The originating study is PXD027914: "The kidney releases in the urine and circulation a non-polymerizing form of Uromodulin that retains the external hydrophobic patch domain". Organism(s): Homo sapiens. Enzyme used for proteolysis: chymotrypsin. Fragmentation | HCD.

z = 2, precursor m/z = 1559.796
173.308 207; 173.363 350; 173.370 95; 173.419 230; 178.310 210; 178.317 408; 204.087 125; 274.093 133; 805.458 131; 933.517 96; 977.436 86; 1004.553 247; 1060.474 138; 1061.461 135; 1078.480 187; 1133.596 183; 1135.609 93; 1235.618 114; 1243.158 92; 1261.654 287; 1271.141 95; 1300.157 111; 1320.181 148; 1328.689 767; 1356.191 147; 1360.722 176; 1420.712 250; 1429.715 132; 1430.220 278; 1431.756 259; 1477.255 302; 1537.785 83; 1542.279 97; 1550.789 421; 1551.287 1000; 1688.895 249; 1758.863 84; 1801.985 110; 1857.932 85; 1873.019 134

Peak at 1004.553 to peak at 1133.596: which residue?
Measured gap 129.043 versus residue mass 129.043: a match to glutamate (E).

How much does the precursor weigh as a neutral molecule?
Neutral mass = 2 × (m/z − 1.00728) = 3117.577 Da.

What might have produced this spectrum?
LFSDGNSQGATPAAIEKAVQEAQRAGIEIF
Confidence: high
Close rivals: none

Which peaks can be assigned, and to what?
805.458: y7; 933.517: y8; 977.436: b10; 1004.553: y9; 1060.474: b11-H2O; 1061.461: b11-NH3; 1078.480: b11; 1133.596: y10; 1135.609: y22^2; 1235.618: b24^2; 1243.158: y24^2; 1261.654: y11; 1271.141: b25^2; 1320.181: y26-NH3^2; 1328.689: y26^2; 1356.191: b27^2; 1360.722: y12; 1420.712: b28^2; 1429.715: y28^2; 1430.220: y28^2 13C; 1431.756: y13; 1477.255: b29^2; 1550.789: precursor-H2O^2; 1551.287: precursor-NH3^2; 1688.895: y15; 1758.863: b18; 1801.985: y16; 1857.932: b19; 1873.019: y17

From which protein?
Collagen alpha-1(VI) chain (COL6A1, P12109), residues 941 to 970.